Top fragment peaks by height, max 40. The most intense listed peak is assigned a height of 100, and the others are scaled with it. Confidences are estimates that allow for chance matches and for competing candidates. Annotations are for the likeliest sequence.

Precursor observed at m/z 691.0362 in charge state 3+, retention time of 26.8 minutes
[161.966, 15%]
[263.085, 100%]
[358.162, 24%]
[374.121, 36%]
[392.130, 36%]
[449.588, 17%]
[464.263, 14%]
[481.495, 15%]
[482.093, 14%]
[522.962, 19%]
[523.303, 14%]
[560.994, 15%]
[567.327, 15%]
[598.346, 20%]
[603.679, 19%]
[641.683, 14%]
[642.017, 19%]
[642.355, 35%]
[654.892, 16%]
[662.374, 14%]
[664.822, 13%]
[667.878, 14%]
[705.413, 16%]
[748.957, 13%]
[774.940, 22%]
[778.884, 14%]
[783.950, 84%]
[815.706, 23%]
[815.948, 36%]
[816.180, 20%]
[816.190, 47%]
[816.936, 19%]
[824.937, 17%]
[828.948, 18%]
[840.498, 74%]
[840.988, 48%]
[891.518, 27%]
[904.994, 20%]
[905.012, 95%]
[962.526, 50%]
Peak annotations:
  263.085 y(2)
  905.012 b(17)^2+
  783.950 b(15)^2+
  840.498 b(16)^2+
  962.526 b(18)^2+
  374.121 y(3)-H2O
  392.130 y(3)
  358.162 internal LED
  774.940 b(15)-H2O^2+
  567.327 b(5)
Suggested sequence: TLKSHLTDKGILTSALEDE
Confidence in the match: 0.90
Other candidates: -
Molecular formula: C89H151N23O33; Intensity explained: 47%; Taxon: Mus musculus; Observed mass: 2070.087 Da; Residues whose order the peaks leave open: T1-H5, L6-A15

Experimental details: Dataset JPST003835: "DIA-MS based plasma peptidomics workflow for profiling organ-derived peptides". The analysed material came from Mus musculus. Experimental condition: material: cerebellum; extract: endogenous peptide extract. The peptides under study were measured in the absence of a protease digestion step. Data were collected on timsTOF HT.